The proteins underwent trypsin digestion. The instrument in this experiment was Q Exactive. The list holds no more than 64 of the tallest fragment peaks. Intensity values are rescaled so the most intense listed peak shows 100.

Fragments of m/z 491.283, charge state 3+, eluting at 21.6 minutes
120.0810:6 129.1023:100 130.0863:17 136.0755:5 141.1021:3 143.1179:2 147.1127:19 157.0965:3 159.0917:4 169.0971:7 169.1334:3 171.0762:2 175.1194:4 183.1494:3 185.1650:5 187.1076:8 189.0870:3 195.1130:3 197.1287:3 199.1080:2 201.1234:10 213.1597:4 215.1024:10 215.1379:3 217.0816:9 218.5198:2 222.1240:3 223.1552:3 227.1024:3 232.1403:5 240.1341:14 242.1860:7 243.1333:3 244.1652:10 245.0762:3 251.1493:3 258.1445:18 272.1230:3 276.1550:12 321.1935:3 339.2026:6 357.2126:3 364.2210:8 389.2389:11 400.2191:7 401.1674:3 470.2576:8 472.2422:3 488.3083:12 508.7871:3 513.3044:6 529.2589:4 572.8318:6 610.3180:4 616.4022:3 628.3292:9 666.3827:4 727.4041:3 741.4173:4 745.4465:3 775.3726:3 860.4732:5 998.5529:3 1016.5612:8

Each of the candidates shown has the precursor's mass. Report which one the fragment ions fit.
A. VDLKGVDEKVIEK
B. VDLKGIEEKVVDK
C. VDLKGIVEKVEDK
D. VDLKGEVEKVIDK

Chosen: A (VDLKGVDEKVIEK). Matched b and y ions: 13 for A, 6 for B, 6 for C and 8 for D.

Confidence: 99%
Ion assignments: 129.1023 -> y1-H2O, 130.0863 -> y1-NH3, 147.1127 -> y1, 187.1076 -> a2, 215.1024 -> b2, 258.1445 -> y2-H2O, 272.1230 -> int(GVD), 276.1550 -> y2, 357.2126 -> int(DLK), 364.2210 -> y6-H2O++, 389.2389 -> y3, 400.2191 -> int(KGVD), 401.1674 -> int(GVDE), 472.2422 -> int(VDEK), 488.3083 -> y4, 508.7871 -> y9++, 513.3044 -> b5, 572.8318 -> y10++, 616.4022 -> y5, 727.4041 -> b7, 745.4465 -> y6, 860.4732 -> y7, 998.5529 -> y9-H2O, 1016.5612 -> y9